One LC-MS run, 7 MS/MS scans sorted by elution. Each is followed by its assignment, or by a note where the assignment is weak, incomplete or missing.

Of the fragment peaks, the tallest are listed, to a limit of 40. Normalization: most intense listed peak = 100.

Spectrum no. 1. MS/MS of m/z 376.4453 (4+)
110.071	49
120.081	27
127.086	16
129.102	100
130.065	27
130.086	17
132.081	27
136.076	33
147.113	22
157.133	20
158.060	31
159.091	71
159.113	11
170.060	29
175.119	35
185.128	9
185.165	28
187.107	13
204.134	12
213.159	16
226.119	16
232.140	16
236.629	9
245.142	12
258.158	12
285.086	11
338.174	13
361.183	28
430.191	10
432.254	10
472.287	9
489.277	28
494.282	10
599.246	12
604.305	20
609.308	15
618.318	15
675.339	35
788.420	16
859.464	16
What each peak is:
y1 +R 175.119
y2 +E[Carbamidomethyl] 361.183
y3 +K 489.277
y3^2 245.142
y4 +D 604.305
y5 +A 675.339
y5^2 338.174
y6 +I 788.420
y7 +A 859.464
y8^2 +K 494.282
y10^2 +DD 609.308
y3-17^2 236.629
a2 258.158
internal DKE[Carbamidomethyl] 430.191
imm. W 159.091
Potential peptides:
1. VWDDKAIADKE[Carbamidomethyl]R (prob. 0.70)

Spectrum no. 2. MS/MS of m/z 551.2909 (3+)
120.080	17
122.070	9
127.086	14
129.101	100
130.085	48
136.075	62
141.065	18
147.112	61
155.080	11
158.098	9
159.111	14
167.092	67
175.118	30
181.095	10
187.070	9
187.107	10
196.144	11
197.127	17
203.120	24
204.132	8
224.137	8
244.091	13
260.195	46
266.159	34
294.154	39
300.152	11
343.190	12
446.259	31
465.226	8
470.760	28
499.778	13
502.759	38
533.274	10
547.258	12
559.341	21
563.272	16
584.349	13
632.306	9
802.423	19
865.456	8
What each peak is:
y1 +K 147.112
y2 +I 260.195
y4 +GE 446.259
y5 +I 559.341
y7 +NE 802.423
b2 +H[Carbamidomethyl]V 294.154
b9^2 547.258
y1-18 129.101
y1-17 130.085
a1 167.092
a2 266.159
internal GE 187.070
internal EN 244.091
internal PTT 300.152
Potential peptides:
1. H[Carbamidomethyl]VKPTTENEIGEIK (prob. 0.30)
2. [Carbamidomethyl]-HVKPTTENEIGEIK (prob. 0.05)

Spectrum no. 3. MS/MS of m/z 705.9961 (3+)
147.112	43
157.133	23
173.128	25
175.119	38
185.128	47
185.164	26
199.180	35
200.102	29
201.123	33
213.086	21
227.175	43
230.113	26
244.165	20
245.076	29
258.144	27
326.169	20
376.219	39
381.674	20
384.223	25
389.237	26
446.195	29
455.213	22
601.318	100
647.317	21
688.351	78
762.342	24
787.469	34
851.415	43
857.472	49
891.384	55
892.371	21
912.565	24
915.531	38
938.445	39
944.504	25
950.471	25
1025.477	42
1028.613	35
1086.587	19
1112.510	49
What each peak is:
y1 +K 147.112
y3 +LE 389.237
y5 +PD 601.318
y6 +S 688.351
y7 +Y 851.415
y8 +S 938.445
y9 +S 1025.477
y10 +S 1112.510
b6 647.317
b7 +D 762.342
b7^2 381.674
b8 +E 891.384
b8^2 446.195
y2-18 258.144
internal LS-28 173.128
internal LS 201.123
internal PD 213.086
internal DE 245.076
internal PDL 326.169
internal PDLE 455.213
Potential peptides:
1. [Carbamidomethyl]-M[Oxidation]KASGVDELSSSYSPDLEK (prob. 0.50)
2. M[Oxidation]K[Carbamidomethyl]ASGVDELSSSYSPDLEK (prob. 0.10)

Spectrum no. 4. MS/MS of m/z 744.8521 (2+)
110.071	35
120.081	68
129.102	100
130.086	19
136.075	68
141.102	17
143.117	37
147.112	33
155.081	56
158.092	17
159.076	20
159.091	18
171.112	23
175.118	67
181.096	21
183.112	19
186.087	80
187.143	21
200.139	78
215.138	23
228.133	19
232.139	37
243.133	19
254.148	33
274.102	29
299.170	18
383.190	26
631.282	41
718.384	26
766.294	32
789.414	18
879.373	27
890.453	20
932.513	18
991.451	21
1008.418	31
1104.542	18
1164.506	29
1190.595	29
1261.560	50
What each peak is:
y1 +R 175.118
y5 766.294
y6 +L 879.373
y7 +E 1008.418
y9 +GV 1164.506
y10 +P 1261.560
y10^2 631.282
b2 +NL 228.133
y1-17 158.092
a2 200.139
internal PGV 254.148
internal PGVE 383.190
Potential peptides:
1. NLPGVELC[Carbamidomethyl]C[Carbamidomethyl]VD[Carbamidomethyl]R (prob. 0.70)

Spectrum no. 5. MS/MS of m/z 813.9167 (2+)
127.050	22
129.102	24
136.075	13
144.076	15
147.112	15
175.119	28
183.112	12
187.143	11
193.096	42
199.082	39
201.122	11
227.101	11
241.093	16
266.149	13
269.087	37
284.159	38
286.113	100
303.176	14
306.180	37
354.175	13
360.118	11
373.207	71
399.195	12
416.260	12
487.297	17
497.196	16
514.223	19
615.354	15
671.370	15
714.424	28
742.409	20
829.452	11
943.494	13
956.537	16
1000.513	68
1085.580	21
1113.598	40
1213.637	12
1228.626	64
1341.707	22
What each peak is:
y1 +R 175.119
y2 +Q 303.176
y3 +L 416.260
y4 +A 487.297
y5 +Q 615.354
y6 +V 714.424
y7 +D 829.452
y8 +N 943.494
y9 +G 1000.513
y10 +L 1113.598
y11 +D 1228.626
y12 +I 1341.707
b2 +[Carbamidomethyl]-NN 286.113
b3 +I 399.195
b4 +D 514.223
b2-17 269.087
b4-17 497.196
a1 144.076
Potential peptides:
1. [Carbamidomethyl]-NNIDLGNDVQALQR (prob. 0.55)

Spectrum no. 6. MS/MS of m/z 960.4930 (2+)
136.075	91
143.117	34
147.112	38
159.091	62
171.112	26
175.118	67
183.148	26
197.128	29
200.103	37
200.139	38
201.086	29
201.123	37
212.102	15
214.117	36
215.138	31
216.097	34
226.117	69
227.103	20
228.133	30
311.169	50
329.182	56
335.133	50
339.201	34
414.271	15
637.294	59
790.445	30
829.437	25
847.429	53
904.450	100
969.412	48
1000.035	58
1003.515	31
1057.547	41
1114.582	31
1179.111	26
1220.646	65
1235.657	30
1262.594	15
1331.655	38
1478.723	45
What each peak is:
y1 +K 147.112
y6 637.294
y8 +PL 847.429
y9 +G 904.450
y10 +V 1003.515
y14 1331.655
y15 +F 1478.723
b2 +LT 215.138
b3 +N 329.182
b2-18 197.128
b3-18 311.169
internal LGG 228.133
Potential peptides:
1. LTNIFGGDVVGPLGGGFD[Carbamidomethyl]K (prob. 0.70)

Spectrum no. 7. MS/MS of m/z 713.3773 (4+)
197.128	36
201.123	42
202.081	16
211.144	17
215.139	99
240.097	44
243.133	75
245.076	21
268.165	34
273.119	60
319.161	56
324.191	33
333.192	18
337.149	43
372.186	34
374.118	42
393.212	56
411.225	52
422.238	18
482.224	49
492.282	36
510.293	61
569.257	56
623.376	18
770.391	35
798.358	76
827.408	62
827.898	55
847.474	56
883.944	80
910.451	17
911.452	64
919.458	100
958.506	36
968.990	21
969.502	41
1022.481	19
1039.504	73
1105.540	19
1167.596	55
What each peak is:
y3 +GDK 319.161
y4 +Y 482.224
y5 +S 569.257
y7 +TQ 798.358
y8 +L 911.452
y9 +Q 1039.504
y10 +K 1167.596
y14^2 827.408
y15^2 +I 883.944
y16^2 +A 919.458
y17^2 +V 968.990
b2 +EL 243.133
y9-17 1022.481
y16-18^2 910.451
b3-18 324.191
b4-18 411.225
b5-18 510.293
b6-18 623.376
a2 215.139
internal IS 201.123
internal SGG 202.081
internal DE 245.076
internal SGGA 273.119
internal DEE 374.118
Potential peptides:
1. ELVSVISGGAVAIDEELKQLTQSYGDK as its M+1 isotope (prob. 0.90)
Monoisotopic mass: 2848.4706 Da | Cleavages seen: 12 of 26 | Species: Phaeodactylum tricornutum

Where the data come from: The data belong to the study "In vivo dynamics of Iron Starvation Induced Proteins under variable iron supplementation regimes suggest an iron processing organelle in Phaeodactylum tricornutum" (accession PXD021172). The sample was prepared from Phaeodactylum tricornutum. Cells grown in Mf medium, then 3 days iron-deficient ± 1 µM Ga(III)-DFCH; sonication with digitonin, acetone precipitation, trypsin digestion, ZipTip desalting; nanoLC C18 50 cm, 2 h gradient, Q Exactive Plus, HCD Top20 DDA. Sample conditions: material: cells. Proteolysis was carried out with trypsin. Mass spectrometer used: Q Exactive Plus.